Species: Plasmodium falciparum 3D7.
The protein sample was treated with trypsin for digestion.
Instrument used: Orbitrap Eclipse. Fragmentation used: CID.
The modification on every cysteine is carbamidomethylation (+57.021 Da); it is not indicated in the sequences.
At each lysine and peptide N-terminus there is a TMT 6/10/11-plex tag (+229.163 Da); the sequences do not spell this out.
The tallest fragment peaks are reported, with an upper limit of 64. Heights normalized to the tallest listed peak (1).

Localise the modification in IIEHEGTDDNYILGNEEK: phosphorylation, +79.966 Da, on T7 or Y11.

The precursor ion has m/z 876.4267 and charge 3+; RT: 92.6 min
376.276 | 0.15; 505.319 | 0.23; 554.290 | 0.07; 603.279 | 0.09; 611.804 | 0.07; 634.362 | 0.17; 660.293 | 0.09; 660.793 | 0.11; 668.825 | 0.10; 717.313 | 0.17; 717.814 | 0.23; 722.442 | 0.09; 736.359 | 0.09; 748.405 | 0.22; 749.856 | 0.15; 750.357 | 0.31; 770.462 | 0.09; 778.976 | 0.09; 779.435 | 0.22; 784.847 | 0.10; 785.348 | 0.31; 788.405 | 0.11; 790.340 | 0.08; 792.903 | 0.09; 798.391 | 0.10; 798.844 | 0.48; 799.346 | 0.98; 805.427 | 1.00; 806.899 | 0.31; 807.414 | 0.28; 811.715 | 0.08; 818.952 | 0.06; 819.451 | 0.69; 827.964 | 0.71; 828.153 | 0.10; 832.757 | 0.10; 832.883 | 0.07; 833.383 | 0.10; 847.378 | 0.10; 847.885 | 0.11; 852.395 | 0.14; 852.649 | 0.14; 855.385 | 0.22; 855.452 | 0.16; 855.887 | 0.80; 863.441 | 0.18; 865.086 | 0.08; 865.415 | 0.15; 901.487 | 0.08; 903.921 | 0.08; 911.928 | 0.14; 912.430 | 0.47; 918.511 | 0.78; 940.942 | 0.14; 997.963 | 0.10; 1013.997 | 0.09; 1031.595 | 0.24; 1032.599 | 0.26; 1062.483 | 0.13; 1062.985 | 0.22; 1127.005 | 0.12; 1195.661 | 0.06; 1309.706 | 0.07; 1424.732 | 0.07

T7 fits b9++ at 660.293 and b10++ at 717.313; the alternative, Y11, fails to. The modification lies on T7, hence IIEHEGT(+79.97)DDNYILGNEEK.

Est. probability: 99%
Fragment matches:
376.28 y1+
505.32 y2+
634.36 y3+
660.29 b9++
660.79 b9++ M+1
717.31 b10++
717.81 b10++ M+1
722.44 b4+
748.41 y4+
749.86 b11-H3PO4++
788.41 y5-NH3+
798.84 b11++
805.43 y5+
855.39 b12++
901.49 y6-NH3+
911.93 b13++
918.51 y6+
1031.60 y7+
1032.60 y7+ M+1